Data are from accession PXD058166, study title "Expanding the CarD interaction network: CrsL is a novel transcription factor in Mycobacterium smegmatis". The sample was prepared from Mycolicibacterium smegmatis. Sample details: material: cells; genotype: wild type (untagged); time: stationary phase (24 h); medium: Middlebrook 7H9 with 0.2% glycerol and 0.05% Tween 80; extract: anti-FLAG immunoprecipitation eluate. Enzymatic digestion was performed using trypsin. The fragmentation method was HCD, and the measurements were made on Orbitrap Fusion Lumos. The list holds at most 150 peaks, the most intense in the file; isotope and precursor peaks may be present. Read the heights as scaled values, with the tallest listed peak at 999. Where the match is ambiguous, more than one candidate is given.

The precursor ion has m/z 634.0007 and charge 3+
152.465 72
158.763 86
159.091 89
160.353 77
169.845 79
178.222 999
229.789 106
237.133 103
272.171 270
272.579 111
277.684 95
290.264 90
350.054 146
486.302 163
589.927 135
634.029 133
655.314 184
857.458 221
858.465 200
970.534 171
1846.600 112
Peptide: HVYAPSFQLGQWTIPR
Assignment confidence: high, 90%
Modified residues: none; Elemental formula: C90H130N24O22; Monoisotopic mass: 1898.9792 Da
Fragment assignments:
m/z 159.091: immonium W
m/z 237.133: b2
m/z 272.171: y2
m/z 486.302: y4
m/z 655.314: b6
m/z 857.458: y7
m/z 858.465: y7 iso1
m/z 970.534: y8